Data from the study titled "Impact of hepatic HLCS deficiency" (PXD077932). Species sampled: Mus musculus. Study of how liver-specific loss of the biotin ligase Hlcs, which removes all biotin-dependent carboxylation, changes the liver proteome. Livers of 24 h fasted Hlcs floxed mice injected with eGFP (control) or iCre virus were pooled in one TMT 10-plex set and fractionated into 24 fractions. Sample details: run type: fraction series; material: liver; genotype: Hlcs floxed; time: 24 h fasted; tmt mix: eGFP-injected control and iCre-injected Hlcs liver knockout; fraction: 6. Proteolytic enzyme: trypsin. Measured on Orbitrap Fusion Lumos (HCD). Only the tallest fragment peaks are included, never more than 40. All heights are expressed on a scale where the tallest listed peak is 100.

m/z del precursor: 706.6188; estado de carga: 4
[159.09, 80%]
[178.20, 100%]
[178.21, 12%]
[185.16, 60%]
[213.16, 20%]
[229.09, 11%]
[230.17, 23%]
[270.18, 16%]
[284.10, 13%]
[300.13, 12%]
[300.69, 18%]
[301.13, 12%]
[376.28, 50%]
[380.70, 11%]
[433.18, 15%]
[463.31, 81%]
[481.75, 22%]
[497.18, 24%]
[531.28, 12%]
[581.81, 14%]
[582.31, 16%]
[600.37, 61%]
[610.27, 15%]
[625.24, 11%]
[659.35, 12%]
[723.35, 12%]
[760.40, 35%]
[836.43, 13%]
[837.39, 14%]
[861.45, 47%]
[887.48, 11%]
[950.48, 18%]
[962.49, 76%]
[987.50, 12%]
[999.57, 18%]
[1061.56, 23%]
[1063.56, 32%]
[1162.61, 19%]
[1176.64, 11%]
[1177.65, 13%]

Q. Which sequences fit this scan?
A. {"IVGAPM(+15.99)HDLLLWNNATVTTC(+57.02)HSK(+229.16)": "90%"}

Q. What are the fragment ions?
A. y1 at 376.28, y2 at 463.31, y3 at 600.37, y3++ at 300.69, y4 at 760.40, y4++ at 380.70, y5 at 861.45, y6 at 962.49, y6++ at 481.75, y7 at 1061.56, y7++ at 531.28, y8 at 1162.61, y8++ at 581.81, b2 at 213.16, b3 at 270.18, b8 at 837.39, b9 at 950.48, b10 at 1063.56, b11 at 1176.64, b10-CH4SO at 999.57, a2 at 185.16, internal NN at 229.09, internal NNA at 300.13, internal WN at 301.13, internal PM(+15.99)HD at 497.18, internal PM(+15.99)HDL at 610.27, internal PM(+15.99)HDLL at 723.35, immonium W at 159.09, whole tag at 230.17, y8++ 13C at 582.31, b11 13C at 1177.65

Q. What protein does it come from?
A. C-1-tetrahydrofolate synthase, cytoplasmic (Mthfd1, Q922D8), residues 176 to 198.

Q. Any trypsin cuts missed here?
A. Zero missed sites.

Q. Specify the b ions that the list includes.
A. b2, b3, b8, b9, b10 and b11.

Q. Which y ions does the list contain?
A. y1, y2, y3, y4, y5, y6, y7 and y8.